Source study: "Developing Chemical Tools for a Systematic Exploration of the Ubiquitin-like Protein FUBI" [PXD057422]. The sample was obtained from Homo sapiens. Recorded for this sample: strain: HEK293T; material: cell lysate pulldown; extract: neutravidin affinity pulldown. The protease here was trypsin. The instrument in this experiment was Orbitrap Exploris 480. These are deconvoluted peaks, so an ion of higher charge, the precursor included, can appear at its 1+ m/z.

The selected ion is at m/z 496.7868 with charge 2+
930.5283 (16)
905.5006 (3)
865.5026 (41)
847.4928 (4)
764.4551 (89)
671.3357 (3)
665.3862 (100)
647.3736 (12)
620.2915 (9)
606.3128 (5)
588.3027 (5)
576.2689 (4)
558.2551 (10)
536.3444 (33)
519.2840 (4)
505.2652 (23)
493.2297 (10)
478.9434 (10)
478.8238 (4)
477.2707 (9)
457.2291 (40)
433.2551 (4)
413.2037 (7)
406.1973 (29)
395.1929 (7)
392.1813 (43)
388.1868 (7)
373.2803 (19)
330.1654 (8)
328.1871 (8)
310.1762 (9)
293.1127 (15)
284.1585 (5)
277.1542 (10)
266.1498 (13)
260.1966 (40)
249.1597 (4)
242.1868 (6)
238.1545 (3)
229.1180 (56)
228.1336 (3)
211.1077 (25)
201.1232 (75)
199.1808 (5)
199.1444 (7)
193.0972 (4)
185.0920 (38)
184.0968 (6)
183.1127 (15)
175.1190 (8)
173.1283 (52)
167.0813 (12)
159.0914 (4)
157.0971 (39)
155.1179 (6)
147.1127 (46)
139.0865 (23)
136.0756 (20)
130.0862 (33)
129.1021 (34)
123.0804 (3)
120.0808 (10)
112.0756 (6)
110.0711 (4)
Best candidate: [Delta:H(2)C(2)]-TTVEYLIK
Conf.: strong, 90%
Lower-ranked matches: none
Mass error: +0.0 ppm; Backbone bonds with an ion: 7 of 7; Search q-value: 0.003; Protein match: Acetyl-CoA carboxylase 1 (ACACA, Q13085); Taxon: Homo sapiens; Precursor neutral mass: 991.559 Da; Order taken from the database: none
Fragment assignments:
930.5283 (16) ?
905.5006 (3) ?
865.5026 (41) y_7
847.4928 (4) y_7-H2O
764.4551 (89) y_6
671.3357 (3) ?
665.3862 (100) y_5
647.3736 (12) y_5-H2O
620.2915 (9) b_5
606.3128 (5) ?
588.3027 (5) ?
576.2689 (4) ?
558.2551 (10) ?
536.3444 (33) y_4
519.2840 (4) int. EYLI
505.2652 (23) int. VEYL
493.2297 (10) int. TVEY
478.9434 (10) ?
478.8238 (4) ?
477.2707 (9) ?
457.2291 (40) b_4
433.2551 (4) y_7++
413.2037 (7) ?
406.1973 (29) int. EYL
395.1929 (7) ?
392.1813 (43) int. VEY
388.1868 (7) int. EYL-H2O
373.2803 (19) y_3
330.1654 (8) int. TVE
328.1871 (8) b_3
310.1762 (9) b_3-H2O
293.1127 (15) int. EY
284.1585 (5) ?
277.1542 (10) int. YL
266.1498 (13) ?
260.1966 (40) y_2
249.1597 (4) int. YL-CO
242.1868 (6) y_2-H2O
238.1545 (3) ?
229.1180 (56) b_2
228.1336 (3) ?
211.1077 (25) b_2-H2O
201.1232 (75) a_2
199.1808 (5) ?
199.1444 (7) ?
193.0972 (4) ?
185.0920 (38) ?
184.0968 (6) ?
183.1127 (15) ?
175.1190 (8) ?
173.1283 (52) ?
167.0813 (12) ?
159.0914 (4) ?
157.0971 (39) ?
155.1179 (6) ?
147.1127 (46) y_1
139.0865 (23) ?
136.0756 (20) Imm-Y
130.0862 (33) y_1-NH3
129.1021 (34) y_1-H2O
123.0804 (3) ?
120.0808 (10) ?
112.0756 (6) ?
110.0711 (4) ?